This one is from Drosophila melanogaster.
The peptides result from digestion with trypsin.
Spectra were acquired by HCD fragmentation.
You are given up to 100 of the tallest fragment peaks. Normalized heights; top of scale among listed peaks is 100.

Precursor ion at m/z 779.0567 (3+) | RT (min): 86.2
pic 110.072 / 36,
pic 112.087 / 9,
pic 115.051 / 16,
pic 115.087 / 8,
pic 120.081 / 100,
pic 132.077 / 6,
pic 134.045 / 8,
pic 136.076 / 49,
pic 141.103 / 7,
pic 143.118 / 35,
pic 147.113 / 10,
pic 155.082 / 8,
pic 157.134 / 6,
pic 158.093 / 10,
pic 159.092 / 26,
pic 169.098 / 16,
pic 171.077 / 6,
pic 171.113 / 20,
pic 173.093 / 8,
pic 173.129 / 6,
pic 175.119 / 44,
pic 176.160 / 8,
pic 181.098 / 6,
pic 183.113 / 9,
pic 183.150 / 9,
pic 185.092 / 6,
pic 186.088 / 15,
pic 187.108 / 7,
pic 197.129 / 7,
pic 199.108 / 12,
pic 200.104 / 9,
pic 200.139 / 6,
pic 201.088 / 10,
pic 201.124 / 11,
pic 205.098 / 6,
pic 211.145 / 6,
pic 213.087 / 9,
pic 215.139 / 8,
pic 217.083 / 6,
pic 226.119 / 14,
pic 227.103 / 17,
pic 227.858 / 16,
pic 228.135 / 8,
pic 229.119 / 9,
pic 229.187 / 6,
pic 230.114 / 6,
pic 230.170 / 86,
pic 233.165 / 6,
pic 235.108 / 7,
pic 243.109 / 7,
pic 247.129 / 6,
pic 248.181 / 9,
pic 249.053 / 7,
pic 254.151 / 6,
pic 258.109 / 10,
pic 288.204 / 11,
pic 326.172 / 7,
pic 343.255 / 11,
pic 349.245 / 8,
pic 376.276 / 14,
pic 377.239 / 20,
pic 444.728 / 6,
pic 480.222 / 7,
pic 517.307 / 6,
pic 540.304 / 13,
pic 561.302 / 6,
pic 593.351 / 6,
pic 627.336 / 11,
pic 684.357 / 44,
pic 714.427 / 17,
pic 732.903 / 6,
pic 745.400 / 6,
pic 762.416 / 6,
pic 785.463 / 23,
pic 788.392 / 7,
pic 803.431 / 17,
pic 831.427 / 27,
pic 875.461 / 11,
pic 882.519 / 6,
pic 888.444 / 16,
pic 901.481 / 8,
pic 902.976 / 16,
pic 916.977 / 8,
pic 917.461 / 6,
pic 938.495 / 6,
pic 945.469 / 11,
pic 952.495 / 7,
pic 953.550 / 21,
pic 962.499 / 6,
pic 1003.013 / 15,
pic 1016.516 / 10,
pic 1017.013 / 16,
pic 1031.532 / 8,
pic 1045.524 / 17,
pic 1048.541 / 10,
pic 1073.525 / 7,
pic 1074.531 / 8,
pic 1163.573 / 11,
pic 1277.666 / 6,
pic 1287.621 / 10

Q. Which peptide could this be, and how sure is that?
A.
  [TMT6plex]-FYSGFGGQVDFIRGAAEGLD 99%

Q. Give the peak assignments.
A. 134.045 is y1, 247.129 is y2, 788.392 is y8, 901.481 is y9, 1048.541 is y10, 1163.573 is y11, 377.239 is b1, 540.304 is b2, 627.336 is b3, 684.357 is b4, 831.427 is b5, 888.444 is b6, 945.469 is b7, 1073.525 is b8, 1287.621 is b10, 1016.516 is b17^2+, 229.119 is y2-H2O, 349.245 is a1, 803.431 is a5, 200.104 is GAA internal, 243.109 is GGQ internal, 258.109 is AEG internal, 112.087 is imm(R-NH3), 120.081 is imm(F), 136.076 is imm(Y), 230.170 is intact tag, 1017.013 is b17^2+ isotope, 1074.531 is b8 isotope

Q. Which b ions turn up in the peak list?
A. b1, b2, b3, b4, b5, b6, b7, b8, b10 and b17.

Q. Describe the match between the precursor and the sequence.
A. Error in ppm: 0.0 (calculated m/z 779.0567).